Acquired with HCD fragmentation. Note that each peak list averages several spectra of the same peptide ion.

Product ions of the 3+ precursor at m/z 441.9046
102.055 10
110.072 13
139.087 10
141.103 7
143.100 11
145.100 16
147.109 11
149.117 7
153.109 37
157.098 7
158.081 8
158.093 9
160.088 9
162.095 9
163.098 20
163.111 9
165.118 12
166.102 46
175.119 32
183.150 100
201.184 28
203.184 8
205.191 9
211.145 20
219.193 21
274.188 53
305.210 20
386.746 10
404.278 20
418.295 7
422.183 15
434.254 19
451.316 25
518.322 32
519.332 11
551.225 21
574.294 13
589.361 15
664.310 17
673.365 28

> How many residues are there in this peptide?
A total of 9 residues.

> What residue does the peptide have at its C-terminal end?
R, arginine.

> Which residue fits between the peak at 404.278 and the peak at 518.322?
Delta = 114.044; match: asparagine (N) (residue mass 114.043).

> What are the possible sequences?
[iTRAQ8plex]-VNAALESC[Carbamidomethyl]R
Estimated probability: 99%

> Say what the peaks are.
Imm-E 102.055; y1-NH3 158.093; y1 175.119; whole tag 305.210; b1 404.278; y3 422.183; b2 518.322; b2 M+1 519.332; y4 551.225; b3 589.361; y5 664.310

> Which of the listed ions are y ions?
y1, y3, y4 and y5.

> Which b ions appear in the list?
b1, b2 and b3.